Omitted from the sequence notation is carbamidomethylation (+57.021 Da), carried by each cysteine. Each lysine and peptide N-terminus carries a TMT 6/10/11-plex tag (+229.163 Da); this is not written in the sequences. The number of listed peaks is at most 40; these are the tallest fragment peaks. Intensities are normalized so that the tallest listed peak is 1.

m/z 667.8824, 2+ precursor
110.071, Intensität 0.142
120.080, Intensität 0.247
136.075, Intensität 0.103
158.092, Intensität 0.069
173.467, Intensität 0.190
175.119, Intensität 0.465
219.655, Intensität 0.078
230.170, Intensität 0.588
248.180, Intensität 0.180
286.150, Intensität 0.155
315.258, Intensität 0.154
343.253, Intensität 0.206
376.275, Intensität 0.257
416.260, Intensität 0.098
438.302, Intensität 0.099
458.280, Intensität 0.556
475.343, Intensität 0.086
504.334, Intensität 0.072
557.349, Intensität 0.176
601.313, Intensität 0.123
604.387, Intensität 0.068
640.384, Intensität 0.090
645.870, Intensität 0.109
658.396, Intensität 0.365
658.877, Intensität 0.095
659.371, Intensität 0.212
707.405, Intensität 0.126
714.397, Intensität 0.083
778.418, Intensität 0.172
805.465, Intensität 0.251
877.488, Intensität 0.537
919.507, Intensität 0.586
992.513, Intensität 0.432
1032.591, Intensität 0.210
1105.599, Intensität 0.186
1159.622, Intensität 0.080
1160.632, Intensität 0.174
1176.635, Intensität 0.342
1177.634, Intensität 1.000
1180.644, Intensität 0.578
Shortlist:
#1 LDVTFNLQR | 99%
Elemental formula: C57[13C]4H100N15[15N]O17 | Precursor error: -4.1 ppm | Bonds covered: 8 of 8 | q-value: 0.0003 | Protein match: Homoserine kinase (CTHT_0062710, G0SE72) | Residues: 241-249 | Species: Chaetomium thermophilum | Measured neutral mass: 1333.750 Da
Annotation: 175.119: y1, 416.260: y3, 778.418: y6, 877.488: y7, 992.513: y8, 343.253: b1, 458.280: b2, 557.349: b3, 658.396: b4, 805.465: b5, 919.507: b6, 1032.591: b7, 158.092: y1-NH3, 286.150: y2-NH3, 640.384: b4-H2O, 315.258: a1, 658.877: p-H2O++, 659.371: p-NH3++, 120.080: imm(F), 230.170: tag ion

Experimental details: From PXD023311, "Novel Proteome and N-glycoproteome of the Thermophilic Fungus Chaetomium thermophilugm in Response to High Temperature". The sample originates from Thermochaetoides thermophila. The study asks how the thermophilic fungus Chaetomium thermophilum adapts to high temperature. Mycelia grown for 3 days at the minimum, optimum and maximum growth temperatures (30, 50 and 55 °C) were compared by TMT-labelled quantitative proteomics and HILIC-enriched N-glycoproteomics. The sample: strain: CGMCC 3.17990; material: mycelium; medium: CCM medium; time: 3 days growth; temperature: 30, 50 and 55 °C mixed in one TMT set; fraction: 18. Digest: trypsin. MS/MS on Q Exactive Plus, fragmentation by HCD.